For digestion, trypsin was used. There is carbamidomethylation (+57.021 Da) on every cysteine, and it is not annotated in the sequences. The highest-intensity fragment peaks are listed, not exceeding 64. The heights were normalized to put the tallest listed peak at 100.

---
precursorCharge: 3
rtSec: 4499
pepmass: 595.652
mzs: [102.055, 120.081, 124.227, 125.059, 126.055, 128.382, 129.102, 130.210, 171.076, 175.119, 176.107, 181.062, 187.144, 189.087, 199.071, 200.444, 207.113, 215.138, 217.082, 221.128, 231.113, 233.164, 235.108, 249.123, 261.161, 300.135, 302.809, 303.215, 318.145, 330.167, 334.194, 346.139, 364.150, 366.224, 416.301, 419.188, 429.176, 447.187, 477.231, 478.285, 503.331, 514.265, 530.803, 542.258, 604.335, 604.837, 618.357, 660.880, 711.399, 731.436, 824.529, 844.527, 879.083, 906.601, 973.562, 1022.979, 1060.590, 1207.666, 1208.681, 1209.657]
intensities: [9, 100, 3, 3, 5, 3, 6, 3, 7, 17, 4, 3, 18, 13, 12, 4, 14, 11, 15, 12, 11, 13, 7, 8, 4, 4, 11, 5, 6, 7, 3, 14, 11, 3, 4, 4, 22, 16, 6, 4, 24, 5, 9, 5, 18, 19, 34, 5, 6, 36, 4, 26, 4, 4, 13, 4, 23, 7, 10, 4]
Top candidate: ESFTLFSELLDSIKR (99%)
Modifications: none; Neutral mass: 1783.934 Da; Stretches of unproven order: E1-S2
Ions assigned:
102.055 a1
120.081 imm(F)
175.119 y1
187.144 TL-CO internal
189.087 a2
199.071 b2-H2O
207.113 SF-CO internal
215.138 TL internal
217.082 b2
221.128 FT-CO internal
231.113 FT-H2O internal
233.164 LF-CO internal
235.108 SF internal
249.123 FT internal
261.161 LF internal
303.215 y2
330.167 SEL internal
346.139 b3-H2O
364.150 b3
366.224 y6^2
416.301 y3
447.187 b4-H2O
477.231 LFSE internal
478.285 y8-H2O^2
503.331 y4
530.803 y9^2
604.335 y10^2
604.837 y10^2 isotope
618.357 y5
660.880 y11^2
711.399 y12^2
731.436 y6
844.527 y7
973.562 y8
1060.590 y9
1207.666 y10